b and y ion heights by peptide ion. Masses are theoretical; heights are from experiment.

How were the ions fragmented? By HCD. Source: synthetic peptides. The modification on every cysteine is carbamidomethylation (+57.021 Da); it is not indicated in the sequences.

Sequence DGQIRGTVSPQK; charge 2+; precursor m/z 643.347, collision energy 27
147.113 31 y1
275.171 3 y2
301.114 4 b3
372.224 62 y3
457.738 4 b9++
459.256 22 y4
506.265 12 b10++
557.322 3 y10++
558.325 3 y5
570.294 16 b11++
570.299 16 b5
585.833 100 y11++
716.394 5 y7
728.369 3 b7
827.437 39 b8
914.469 95 b9
1139.580 37 b11

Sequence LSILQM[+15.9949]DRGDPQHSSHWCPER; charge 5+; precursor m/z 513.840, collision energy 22
175.119 2 y1
201.123 62 b2
281.126 1 y4++
314.207 8 b3
374.166 11 y5++
399.174 2 y9+++
401.214 8 y3
427.292 2 b4
442.695 1 y6++
474.211 100 y11+++
503.249 3 b13+++
529.727 3 y8++
561.245 4 y4
573.285 19 b10++
583.594 2 y14+++
598.257 12 y9++
606.957 3 b16+++
670.948 9 y16+++
710.812 12 y11++
713.634 36 y17+++
751.329 58 y18+++

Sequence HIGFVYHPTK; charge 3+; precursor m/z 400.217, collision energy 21
147.113 15 y1
173.110 2 y3++
241.640 20 y4++
248.160 10 y2
251.150 40 b2
277.658 1 b5++
308.172 6 b3
323.171 17 y5++
345.213 100 y3
359.190 1 b6++
372.706 9 y6++
427.719 46 b7++
446.240 9 y7++
455.240 52 b4
474.751 60 y8++
476.245 2 b8++
482.272 28 y4
526.769 22 b9++
531.293 26 y9++
554.309 46 b5
645.336 37 y5
717.372 52 b6
744.404 14 y6
854.431 4 b7
891.472 2 y7
948.494 6 y8

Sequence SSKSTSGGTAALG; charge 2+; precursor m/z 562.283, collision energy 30
175.071 4 b2
189.123 65 y2
260.160 7 y3
303.166 3 b3
331.198 2 y4
390.198 2 b4
397.188 17 b9++
432.707 46 b10++
468.225 34 b11++
491.246 5 b5
524.767 4 b12++
578.278 4 b6
635.299 2 b7
692.321 4 b8
793.369 16 b9
864.406 31 b10
935.443 100 b11
949.495 2 y11

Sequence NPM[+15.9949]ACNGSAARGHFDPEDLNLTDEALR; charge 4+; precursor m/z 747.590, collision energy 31
175.119 19 y1
212.103 8 b2
288.203 5 y2
359.138 5 b3
359.240 10 y3
409.224 3 y7++
488.283 27 y4
534.889 3 b15+++
603.310 49 y5
648.597 21 b18+++
693.349 11 y12++
704.357 100 y6
744.317 7 b14++
801.830 15 b15++
817.441 34 y7
931.484 37 y8
972.392 14 b18++
1028.934 9 b19++
1044.568 7 y9
1085.955 6 b20++
1159.595 10 y10

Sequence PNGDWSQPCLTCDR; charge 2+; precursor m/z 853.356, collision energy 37
175.119 28 y1
212.103 20 b2
269.124 9 b3
384.151 27 b4
450.177 2 y3
551.224 9 y4
664.308 9 y5
824.339 4 y6
921.392 100 y7
1049.450 10 y8
1136.482 30 y9
1322.562 15 y10